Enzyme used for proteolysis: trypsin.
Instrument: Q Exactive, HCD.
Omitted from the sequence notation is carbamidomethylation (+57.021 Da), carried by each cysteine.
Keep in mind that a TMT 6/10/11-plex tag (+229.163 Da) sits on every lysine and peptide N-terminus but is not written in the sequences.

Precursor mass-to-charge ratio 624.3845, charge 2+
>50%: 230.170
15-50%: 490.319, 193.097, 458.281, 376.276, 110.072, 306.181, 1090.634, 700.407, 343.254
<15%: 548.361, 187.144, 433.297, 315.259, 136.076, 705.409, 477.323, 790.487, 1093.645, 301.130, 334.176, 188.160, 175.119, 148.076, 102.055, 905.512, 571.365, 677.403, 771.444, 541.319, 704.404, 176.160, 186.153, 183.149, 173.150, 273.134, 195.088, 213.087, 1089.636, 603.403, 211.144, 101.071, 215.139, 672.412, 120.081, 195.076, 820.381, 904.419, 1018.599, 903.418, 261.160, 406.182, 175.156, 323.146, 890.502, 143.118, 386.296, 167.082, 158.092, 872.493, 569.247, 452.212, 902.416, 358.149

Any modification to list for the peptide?
Nope.

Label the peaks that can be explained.
immonium E 102.055, tag ion 230.170, a1 315.259, b1 343.254, y1 376.276, b2 458.281, y2 477.323, y3 548.361, b3 571.365, a4 672.412, y4 677.403, b4 700.407, b5 771.444, y5 790.487, b6 872.493, y6 905.512

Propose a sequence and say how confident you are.
LDLEATK (confidence 99%)